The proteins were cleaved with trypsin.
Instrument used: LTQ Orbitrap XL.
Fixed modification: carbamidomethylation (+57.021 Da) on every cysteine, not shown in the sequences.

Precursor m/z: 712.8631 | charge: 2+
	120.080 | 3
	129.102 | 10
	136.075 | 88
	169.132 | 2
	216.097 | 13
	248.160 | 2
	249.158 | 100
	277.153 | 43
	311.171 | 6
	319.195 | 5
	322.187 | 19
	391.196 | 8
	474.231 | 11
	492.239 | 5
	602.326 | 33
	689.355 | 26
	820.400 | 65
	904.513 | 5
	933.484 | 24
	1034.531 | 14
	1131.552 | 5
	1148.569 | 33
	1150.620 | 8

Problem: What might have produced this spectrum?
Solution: YLNTIMSPWATK
Match confidence: secure

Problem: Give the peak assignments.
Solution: 129.102: y1-H2O; 136.075: imm. Y; 216.097: internal-NT; 248.160: y2; 249.158: a2; 277.153: b2; 319.195: y3; 391.196: b3; 474.231: b4-H2O; 492.239: b4; 602.326: y5; 689.355: y6; 820.400: y7; 933.484: y8; 1034.531: y9; 1131.552: y10-NH3; 1148.569: y10